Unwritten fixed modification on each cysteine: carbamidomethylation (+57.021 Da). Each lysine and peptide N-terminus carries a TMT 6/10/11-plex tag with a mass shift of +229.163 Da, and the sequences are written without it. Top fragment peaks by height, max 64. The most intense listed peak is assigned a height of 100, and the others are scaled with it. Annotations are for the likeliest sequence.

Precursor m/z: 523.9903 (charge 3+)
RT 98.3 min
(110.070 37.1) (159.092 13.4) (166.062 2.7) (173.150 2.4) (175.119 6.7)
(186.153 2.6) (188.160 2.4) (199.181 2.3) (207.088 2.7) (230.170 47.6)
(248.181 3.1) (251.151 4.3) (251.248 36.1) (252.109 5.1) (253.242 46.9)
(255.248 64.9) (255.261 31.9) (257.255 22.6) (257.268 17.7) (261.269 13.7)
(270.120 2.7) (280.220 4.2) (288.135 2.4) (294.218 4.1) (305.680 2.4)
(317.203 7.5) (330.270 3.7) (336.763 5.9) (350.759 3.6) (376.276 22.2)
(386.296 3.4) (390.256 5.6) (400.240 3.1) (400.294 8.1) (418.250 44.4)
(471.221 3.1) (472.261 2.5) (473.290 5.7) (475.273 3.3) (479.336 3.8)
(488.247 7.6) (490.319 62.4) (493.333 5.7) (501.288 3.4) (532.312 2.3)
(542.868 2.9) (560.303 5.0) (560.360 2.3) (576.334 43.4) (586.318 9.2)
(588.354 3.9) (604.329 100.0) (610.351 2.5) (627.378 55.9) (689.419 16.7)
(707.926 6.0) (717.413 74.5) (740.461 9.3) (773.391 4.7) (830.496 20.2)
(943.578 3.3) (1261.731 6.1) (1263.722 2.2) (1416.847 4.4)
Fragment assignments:
y1	376.276
y2	490.319
y3	627.378
y4	740.461
b1	317.203
b2	418.250
b3	604.329
b4	717.413
b5	830.496
b6	943.578
y2-NH3	473.290
y3-NH3	610.351
y3-NH3^2+	305.680
b2-H2O	400.240
b3-H2O	586.318
a2	390.256
a3	576.334
a4	689.419
internal-IH	251.151
internal-HN	252.109
internal-TW	288.135
immonium H	110.070
immonium W	159.092
whole tag	230.170
Interpretation: STWIIIHNK
Confidence in the match: almost certain
Modified residues: only the fixed ones
Calculated mass: 1568.9444 Da
Share of listed intensity explained: 62%
Cleavages seen: 8 of 8
Neutral mass: 1568.949 Da
Order not fixed by the main ion series: none

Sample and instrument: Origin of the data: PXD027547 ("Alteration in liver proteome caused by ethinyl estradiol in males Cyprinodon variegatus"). Organism: Cyprinodon variegatus. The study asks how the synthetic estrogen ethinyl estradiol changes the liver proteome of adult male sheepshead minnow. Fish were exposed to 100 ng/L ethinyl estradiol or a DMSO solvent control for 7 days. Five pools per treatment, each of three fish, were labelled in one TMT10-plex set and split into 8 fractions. The sample: run type: fraction series; material: liver; sex: male; TMT mix: 5 ethinyl estradiol 100 ng/L pools and 5 solvent control (DMSO) pools; time: 7 days exposure. Protease used: trypsin. Mass spectrometer: LTQ Orbitrap Elite.